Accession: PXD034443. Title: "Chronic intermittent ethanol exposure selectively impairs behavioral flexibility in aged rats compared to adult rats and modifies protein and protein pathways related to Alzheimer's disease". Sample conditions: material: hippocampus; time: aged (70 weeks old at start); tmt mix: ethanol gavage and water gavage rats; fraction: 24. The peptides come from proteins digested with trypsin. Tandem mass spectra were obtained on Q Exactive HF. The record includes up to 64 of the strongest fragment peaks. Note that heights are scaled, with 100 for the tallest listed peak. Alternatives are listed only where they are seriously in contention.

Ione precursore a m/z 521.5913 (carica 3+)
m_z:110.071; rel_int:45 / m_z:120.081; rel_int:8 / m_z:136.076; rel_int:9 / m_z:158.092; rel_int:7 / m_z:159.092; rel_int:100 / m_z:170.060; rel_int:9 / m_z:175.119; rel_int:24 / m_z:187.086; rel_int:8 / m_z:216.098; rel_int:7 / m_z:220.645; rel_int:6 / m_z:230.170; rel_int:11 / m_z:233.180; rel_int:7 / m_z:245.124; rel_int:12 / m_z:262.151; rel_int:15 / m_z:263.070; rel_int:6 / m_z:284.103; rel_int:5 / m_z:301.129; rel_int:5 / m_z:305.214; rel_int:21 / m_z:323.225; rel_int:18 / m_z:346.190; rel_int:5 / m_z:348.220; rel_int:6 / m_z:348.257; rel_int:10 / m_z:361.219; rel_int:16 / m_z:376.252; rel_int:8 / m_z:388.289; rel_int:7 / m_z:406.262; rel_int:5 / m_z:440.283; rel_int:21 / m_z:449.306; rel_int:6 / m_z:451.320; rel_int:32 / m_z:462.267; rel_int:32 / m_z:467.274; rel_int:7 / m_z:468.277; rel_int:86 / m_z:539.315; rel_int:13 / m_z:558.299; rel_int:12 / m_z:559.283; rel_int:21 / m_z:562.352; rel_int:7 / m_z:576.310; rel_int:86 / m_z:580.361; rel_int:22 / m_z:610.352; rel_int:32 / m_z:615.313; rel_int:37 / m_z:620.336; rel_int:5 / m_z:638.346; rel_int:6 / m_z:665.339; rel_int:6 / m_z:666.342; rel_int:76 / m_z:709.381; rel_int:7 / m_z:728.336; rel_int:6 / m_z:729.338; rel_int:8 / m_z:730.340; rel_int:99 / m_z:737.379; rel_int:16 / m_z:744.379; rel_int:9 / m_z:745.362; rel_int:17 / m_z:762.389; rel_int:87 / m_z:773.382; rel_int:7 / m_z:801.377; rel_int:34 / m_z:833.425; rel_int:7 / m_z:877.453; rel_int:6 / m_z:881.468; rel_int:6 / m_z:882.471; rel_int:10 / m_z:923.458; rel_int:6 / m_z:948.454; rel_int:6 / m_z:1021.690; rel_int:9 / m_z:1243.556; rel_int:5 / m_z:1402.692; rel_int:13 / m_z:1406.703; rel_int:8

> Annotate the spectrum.
W immonium (159.09), b3 (730.34), y6 (762.39), b1 (468.28), y5 (576.31), b3-64 (666.34), b2 (615.31), b4 (801.38), y4 (462.27), y1 (175.12), a1 (440.28), tag ion (305.21), y5-17 (559.28), y6-17 (745.36), b4-64 (737.38), y3 (361.22), y2 (262.15), y2-17 (245.12), y5-18 (558.30), Y immonium (136.08), y6-18 (744.38), internal NT (216.10), a4 (773.38), y1-17 (158.09), y7 (833.43), internal M[Oxidation]D (263.07), y8 (948.45), b5-64 (923.46), internal WN (301.13)

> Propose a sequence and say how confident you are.
[TMTpro]-YM[Oxidation]DAWNTVSR (99%)

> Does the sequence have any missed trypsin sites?
Zero missed sites.

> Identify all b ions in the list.
b1, b2, b3 and b4.

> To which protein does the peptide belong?
Mitochondrial import inner membrane translocase subunit Tim13 (Timm13, P62076), residues 73 to 82.

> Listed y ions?
y1, y2, y3, y4, y5, y6, y7 and y8.